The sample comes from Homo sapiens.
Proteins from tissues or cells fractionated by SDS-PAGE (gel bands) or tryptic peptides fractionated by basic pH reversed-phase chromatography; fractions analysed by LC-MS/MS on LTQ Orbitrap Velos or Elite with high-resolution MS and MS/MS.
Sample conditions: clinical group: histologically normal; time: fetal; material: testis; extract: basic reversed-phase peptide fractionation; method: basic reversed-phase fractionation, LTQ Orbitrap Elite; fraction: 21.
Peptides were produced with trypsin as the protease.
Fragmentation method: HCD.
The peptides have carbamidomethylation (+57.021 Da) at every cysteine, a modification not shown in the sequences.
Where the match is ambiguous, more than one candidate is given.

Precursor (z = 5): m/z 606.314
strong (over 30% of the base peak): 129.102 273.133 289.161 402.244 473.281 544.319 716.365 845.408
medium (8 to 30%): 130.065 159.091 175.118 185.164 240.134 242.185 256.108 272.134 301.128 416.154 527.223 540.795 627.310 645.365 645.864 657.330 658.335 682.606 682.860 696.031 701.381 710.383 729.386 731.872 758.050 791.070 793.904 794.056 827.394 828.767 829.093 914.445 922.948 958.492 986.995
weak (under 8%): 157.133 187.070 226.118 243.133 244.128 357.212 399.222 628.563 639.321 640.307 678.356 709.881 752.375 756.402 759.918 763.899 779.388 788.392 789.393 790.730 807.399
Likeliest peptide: NWDKLVGEIKEEEKNEKLEGDAALNR
How sure: confident
Elemental formula: C130H211N37O46
Monoisotopic mass: 3026.5309 Da
Protein's organism: Homo sapiens
Stretches of unproven order: N1-W2, G7-E8, K14-K17, G20-D21
Interpreted peaks: {"y1": 175.118, "y2": 289.161, "y3": 402.244, "y4": 473.281, "y5": 544.319, "y7": 716.365, "y8": 845.408, "y9": 958.492, "y13++": 729.386, "y14++": 793.904, "y16++": 922.948, "y17++": 986.995, "y17+++": 658.335, "y18+++": 696.031, "y20+++": 758.050, "y21+++": 791.070, "y22+++": 828.767, "b2": 301.128, "b3": 416.154, "b5": 657.330, "b6": 756.402, "y2-NH3": 272.134, "y8-H2O": 827.394, "y16-NH3++": 914.445, "b4-NH3": 527.223, "b5-H2O": 639.321, "b5-NH3": 640.307, "a2": 273.133, "internal-GE": 187.070, "internal-KL": 242.185, "internal-EI": 243.133, "internal-DK": 244.128, "internal-DKL": 357.212, "internal-LVGE": 399.222, "Imm-W": 159.091}